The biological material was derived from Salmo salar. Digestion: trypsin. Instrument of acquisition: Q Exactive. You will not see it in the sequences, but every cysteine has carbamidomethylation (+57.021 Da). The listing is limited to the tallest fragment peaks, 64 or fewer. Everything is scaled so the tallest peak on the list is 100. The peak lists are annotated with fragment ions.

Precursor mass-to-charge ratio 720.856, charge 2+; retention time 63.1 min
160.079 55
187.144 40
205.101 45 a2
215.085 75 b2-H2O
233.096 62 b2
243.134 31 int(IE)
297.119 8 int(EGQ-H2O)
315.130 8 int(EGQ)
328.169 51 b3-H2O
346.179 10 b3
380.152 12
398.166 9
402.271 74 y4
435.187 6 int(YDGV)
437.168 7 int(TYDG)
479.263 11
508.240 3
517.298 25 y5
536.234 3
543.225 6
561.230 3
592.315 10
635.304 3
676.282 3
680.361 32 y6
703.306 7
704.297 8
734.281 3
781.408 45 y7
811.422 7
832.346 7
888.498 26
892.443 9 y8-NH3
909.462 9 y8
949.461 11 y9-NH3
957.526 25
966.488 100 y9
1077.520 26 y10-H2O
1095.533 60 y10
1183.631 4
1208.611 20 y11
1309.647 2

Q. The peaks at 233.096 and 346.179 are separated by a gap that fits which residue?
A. They sit 113.083 apart, and that matches leucine or isoleucine (L/I) (residue mass 113.084).

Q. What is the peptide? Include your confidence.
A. MTIEGQTYDGVVK (confidence 0.99)